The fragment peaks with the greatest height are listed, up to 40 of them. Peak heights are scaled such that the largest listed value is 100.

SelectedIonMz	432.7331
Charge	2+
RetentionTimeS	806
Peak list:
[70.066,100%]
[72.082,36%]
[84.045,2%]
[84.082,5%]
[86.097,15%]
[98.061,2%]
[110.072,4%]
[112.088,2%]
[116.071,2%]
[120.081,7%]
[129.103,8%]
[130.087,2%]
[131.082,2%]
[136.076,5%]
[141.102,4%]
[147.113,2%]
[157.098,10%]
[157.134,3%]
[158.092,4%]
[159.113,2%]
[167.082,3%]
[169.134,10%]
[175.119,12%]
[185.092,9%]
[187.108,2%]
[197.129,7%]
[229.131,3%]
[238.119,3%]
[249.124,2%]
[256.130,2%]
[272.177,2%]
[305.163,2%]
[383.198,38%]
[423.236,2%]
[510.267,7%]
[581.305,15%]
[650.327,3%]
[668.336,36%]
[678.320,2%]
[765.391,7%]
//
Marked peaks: 175.12 y1; 423.24 y3; 510.27 y4; 581.31 y5; 668.34 y6; 765.39 y7; 383.20 y7²⁺; 197.13 b2; 158.09 y1-NH3; 305.16 y2-NH3; 650.33 y6-H2O; 169.13 a2; 157.10 int. PS-CO; 167.08 int. PS-H2O; 185.09 int. PS; 238.12 int. PSA-H2O; 249.12 int. TF; 256.13 int. PSA; 70.07 imm P; 72.08 imm V; 112.09 imm R-NH3; 120.08 imm F
Putative peptide: VPSASTFR
Confidence in the match: almost certain, 99%
Runners-up: n/a
Modifications: none
Chemical formula: C38H61N11O12
Calculated mass: 863.4501 Da
Precursor error: +1.8 ppm
Matched intensity: 82%
Bonds covered: 6 of 7
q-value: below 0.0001
From protein: BAR/IMD domain-containing adapter protein 2-like 1 (Baiap2l1, Q9DBJ3)
Position in protein: 457-464
Taxon: Mus musculus
Observed mass: 863.452 Da
Order taken from the database: T6-F7

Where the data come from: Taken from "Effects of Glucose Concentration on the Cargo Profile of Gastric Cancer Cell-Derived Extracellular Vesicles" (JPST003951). The sample was obtained from Mus musculus. Recorded for this sample: strain: GAN-KP gastric cancer cells; material: extracellular vesicles from conditioned medium. The protease used was trypsin. Acquired on Q Exactive.